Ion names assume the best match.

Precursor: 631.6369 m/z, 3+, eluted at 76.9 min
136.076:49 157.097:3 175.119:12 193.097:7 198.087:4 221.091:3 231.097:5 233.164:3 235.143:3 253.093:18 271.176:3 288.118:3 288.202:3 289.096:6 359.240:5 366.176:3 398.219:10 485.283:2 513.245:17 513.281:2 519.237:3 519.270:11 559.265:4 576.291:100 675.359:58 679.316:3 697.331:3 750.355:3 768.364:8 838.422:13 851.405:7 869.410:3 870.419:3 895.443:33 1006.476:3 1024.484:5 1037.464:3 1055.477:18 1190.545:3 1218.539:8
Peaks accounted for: immonium Y 136.076, VG internal 157.097, y1 175.119, GY-CO internal 193.097, GY internal 221.091, TE internal 231.097, a2 233.164, HD internal 253.093, y2-NH3 271.176, TEG internal 288.118, y2 288.202, GC(+57.02)A internal 289.096, y3 359.240, LHD internal 366.176, b3 398.219, b4 513.245, b10-H2O^2 519.237, y4 519.270, y5-NH3 559.265, y5 576.291, y6 675.359, b6-H2O 679.316, b6 697.331, b7-H2O 750.355, b7 768.364, y7 838.422, b8-H2O 851.405, b8 869.410, y8 895.443, y9-H2O 1006.476, y9 1024.484, b10-H2O 1037.464, b10 1055.477, a11 1190.545, b11 1218.539
Assignment: FLHDPSATEGYVGC(+57.02)ALR [0.99]
PTMs: carbamidomethylation on C14
Bond coverage: 13 of 16
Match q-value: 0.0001
Source protein: Methanethiol oxidase (SELENBP1, A0A671U4Y0)
Position in protein: 256-272
Observed mass: 1891.889 Da

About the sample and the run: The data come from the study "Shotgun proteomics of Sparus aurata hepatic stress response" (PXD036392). The specimen is from Sparus aurata. Sample conditions: material: liver; trial: net handling; time: 45 days. Digestion was done with trypsin. Note that the instrument was Q Exactive.